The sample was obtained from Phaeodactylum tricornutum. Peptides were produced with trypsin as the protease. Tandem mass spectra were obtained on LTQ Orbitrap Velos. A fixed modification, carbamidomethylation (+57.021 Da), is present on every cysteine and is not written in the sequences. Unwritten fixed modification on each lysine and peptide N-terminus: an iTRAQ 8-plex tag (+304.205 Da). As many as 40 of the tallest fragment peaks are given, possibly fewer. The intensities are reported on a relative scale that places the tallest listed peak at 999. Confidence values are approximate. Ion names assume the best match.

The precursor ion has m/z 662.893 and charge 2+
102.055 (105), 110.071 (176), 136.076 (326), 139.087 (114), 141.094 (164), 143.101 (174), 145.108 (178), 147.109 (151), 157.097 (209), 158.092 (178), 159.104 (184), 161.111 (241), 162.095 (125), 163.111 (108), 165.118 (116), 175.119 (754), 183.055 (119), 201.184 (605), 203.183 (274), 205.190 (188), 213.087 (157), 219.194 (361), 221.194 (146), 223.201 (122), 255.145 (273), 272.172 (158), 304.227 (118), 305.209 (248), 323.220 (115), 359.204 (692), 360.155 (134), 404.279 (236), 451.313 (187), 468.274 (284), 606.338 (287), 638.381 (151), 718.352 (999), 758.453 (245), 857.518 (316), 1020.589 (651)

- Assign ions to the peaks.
  y(1) at 175.119 | immonium Y at 136.076 | y(8) at 857.518 | b(1) at 468.274 | y(7) at 758.453 | y(1)-NH3 at 158.092 | b(3) at 638.381

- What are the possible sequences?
  YVALNTLAR
Probability: 0.99

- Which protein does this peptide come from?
  GAE domain-containing protein (PHATR_13511, B5Y3G8), residues 340 to 348.